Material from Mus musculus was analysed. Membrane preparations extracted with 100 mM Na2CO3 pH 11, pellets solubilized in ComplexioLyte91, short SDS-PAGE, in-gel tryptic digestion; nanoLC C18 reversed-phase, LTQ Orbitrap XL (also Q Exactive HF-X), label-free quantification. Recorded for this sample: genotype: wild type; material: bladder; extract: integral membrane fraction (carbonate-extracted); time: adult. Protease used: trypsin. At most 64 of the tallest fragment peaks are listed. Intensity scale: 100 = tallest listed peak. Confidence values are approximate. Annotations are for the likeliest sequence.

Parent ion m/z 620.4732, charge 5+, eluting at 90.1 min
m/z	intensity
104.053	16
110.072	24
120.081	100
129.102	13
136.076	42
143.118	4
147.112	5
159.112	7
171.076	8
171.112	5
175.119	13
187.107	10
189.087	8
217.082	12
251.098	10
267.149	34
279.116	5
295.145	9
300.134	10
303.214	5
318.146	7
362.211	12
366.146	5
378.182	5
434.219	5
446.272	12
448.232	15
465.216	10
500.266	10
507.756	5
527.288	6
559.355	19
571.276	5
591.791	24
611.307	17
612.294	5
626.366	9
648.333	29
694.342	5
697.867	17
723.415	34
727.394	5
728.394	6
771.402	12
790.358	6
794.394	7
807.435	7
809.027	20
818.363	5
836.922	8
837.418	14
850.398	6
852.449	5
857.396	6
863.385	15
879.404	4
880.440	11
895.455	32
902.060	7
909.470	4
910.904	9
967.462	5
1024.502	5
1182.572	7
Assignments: 175.119 y1+ | 434.219 y3+ | 571.276 y4+ | 895.455 y8+ | 448.232 y8++ | 850.398 y15++ | 809.027 y21+++ | 863.385 y22+++ | 295.145 b2+ | 378.182 b3-H2O+ | 267.149 a2+ | 143.118 internal AV-CO | 159.112 internal SV-CO | 171.112 internal AV | 187.107 internal SV | 189.087 internal TD-CO | 217.082 internal TD | 110.072 imm. H | 120.081 imm. F | 136.076 imm. Y
First choice: FFTDYGC[Propionamide]DIEHGSVC[Carbamidomethyl]TYHPGAVHC[Carbamidomethyl]VR
Reliability: 0.35